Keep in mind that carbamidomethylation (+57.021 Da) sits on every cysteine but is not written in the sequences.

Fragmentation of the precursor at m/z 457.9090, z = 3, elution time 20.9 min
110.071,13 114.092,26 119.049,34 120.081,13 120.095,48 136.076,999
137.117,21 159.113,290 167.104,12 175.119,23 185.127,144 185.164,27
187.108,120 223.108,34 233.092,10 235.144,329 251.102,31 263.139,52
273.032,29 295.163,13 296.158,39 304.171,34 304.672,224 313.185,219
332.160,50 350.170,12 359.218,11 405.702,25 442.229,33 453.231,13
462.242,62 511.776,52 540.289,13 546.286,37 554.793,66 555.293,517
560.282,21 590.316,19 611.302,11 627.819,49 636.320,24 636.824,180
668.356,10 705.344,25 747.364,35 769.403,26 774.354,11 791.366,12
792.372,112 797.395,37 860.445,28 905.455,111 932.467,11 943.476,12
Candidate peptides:
1. VYSVLSDR(+10.01)EQR(+10.01) (0.99)
Molecular formula: C45[13C]12H94N10[15N]8O20
Monoisotopic mass: 1370.7057 Da
Precursor mass error: -0.4 ppm
Explained intensity: 80%
From protein: DnaJ homolog subfamily C member 9 (DNAJC9, Q8WXX5)
Protein's organism: Homo sapiens
Residues the ladder does not order: S6-D7
Peaks accounted for:
136.076,Y immonium
555.293,y9++
235.144,a2
159.113,int(SV-CO)
304.672,y4++
313.185,y2
636.824,y10++
185.127,y1
187.108,int(SV)
462.242,y7++
511.776,y8++
263.139,b2
332.160,b3-H2O
627.819,y10-H2O++
296.158,y2-NH3
546.286,y9-H2O++
223.108,int(YS-CO)
442.229,y3
251.102,int(YS)
405.702,y6++
350.170,b3
233.092,int(YS-H2O)

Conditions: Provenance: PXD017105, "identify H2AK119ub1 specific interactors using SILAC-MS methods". organism=Homo sapiens. Recorded for this sample: strain: HEK293T; material: nuclear extract pull-down; extract: mononucleosome pull-down, in-gel digest; bait: H2AK119ub1 mononucleosome and unmodified H2A mononucleosome mixed. The protease here was trypsin. Spectra were recorded on Q Exactive using HCD fragmentation.